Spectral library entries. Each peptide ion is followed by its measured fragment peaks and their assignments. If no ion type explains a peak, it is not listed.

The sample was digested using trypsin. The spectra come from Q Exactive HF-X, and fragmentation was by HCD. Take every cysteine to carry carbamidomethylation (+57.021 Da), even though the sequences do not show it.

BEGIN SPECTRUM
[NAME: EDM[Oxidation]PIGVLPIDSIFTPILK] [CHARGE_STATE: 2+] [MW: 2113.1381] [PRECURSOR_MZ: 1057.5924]
# Product m/z | Int. | annotation
147.115 | 4 | y1
183.152 | 42 | int(PI-CO)
211.147 | 12 | int(PI)
245.079 | 4 | b2
245.100 | 5 | int(M[Oxidation]P)
260.201 | 8 | y2
263.074 | 3 | int(DM[Oxidation])
268.169 | 11 | int(PIG)
324.233 | 5 | int(LPI)
326.175 | 5 | int(PID)
328.119 | 5 | b3-CH4SO
358.185 | 7 | int(M[Oxidation]PI)
367.239 | 27 | int(PIGV)
374.107 | 58 | b3-H2O
392.118 | 44 | b3
413.209 | 3 | int(PIDS)
452.330 | 8 | y4-H2O
470.340 | 51 | y4
471.161 | 8 | b4-H2O
473.214 | 4 | int(DM[Oxidation]PI)
480.325 | 20 | int(PIGVL)
489.171 | 3 | b4
526.295 | 4 | int(PIDSI)
571.389 | 15 | y5
574.260 | 6 | a5
584.246 | 20 | b5-H2O
602.257 | 10 | b5
641.268 | 19 | b6-H2O
659.278 | 6 | b6
673.366 | 4 | int(PIDSIF)
694.349 | 11 | b7-CH4SO
718.460 | 13 | y6
730.352 | 4 | a7
740.337 | 10 | b7-H2O
758.348 | 21 | b7
807.435 | 7 | b8-CH4SO
862.035 | 11 | y16^2
871.436 | 12 | b8
918.578 | 13 | y8
1025.591 | 6 | parent-CH4SO^2
1033.607 | 8 | y9
1243.747 | 100 | y11
1356.833 | 49 | y12
1455.902 | 8 | y13
1512.927 | 34 | y14
1723.068 | 9 | y16
END SPECTRUM
Estimated probability: 0.99

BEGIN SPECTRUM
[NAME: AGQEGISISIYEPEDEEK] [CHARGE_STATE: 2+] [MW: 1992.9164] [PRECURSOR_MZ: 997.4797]
# Product m/z | Int. | annotation
101.073 | 12 | a2
129.068 | 6 | b2
129.104 | 5 | y1-H2O
147.115 | 7 | y1
186.090 | 7 | int(GQ)
257.128 | 20 | b3
258.112 | 9 | int(QE)
276.160 | 4 | y2
300.157 | 5 | int(EGI)
315.135 | 13 | int(GQE)
372.155 | 4 | int(GQEG)
386.172 | 13 | b4
387.192 | 6 | y3-H2O
405.204 | 6 | y3
426.169 | 6 | b5-NH3
443.195 | 18 | b5
471.180 | 5 | int(EPED)
520.231 | 10 | y4
528.285 | 18 | a6
538.269 | 5 | b6-H2O
539.253 | 12 | b6-NH3
556.280 | 20 | b6
600.221 | 8 | int(PEDEE)
625.303 | 26 | b7-H2O
643.314 | 11 | b7
738.389 | 11 | b8-H2O
746.331 | 100 | y6
756.400 | 5 | b8
825.421 | 6 | b9-H2O
857.365 | 9 | y7-H2O
875.374 | 19 | y7
1038.440 | 43 | y8
1151.525 | 18 | y9
1238.560 | 69 | y10
1351.645 | 19 | y11
1438.677 | 55 | y12
1551.762 | 5 | y13
1608.784 | 11 | y14
END SPECTRUM
Estimated probability: 0.99

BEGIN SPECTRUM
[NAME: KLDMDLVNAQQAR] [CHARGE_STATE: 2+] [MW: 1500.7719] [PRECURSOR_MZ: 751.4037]
# Product m/z | Int. | annotation
101.109 | 15 | a1
175.121 | 27 | y1
185.168 | 40 | int(LV-CO)
186.126 | 18 | int(VN-CO)
213.163 | 28 | int(LV)
214.122 | 10 | int(VN)
224.179 | 11 | b2-H2O
242.190 | 26 | b2
246.160 | 10 | y2
339.207 | 11 | b3-H2O
357.220 | 34 | b3
374.220 | 13 | y3
475.195 | 12 | int(LDMD)
488.263 | 12 | b4
502.280 | 15 | y4
573.319 | 27 | y5
603.287 | 32 | b5
687.362 | 87 | y6
742.893 | 45 | parent-NH3^2
786.433 | 70 | y7
815.442 | 24 | b7
899.518 | 70 | y8
1014.546 | 57 | y9
1145.589 | 54 | y10
1260.616 | 100 | y11
1373.702 | 46 | y12
END SPECTRUM
Estimated probability: 0.99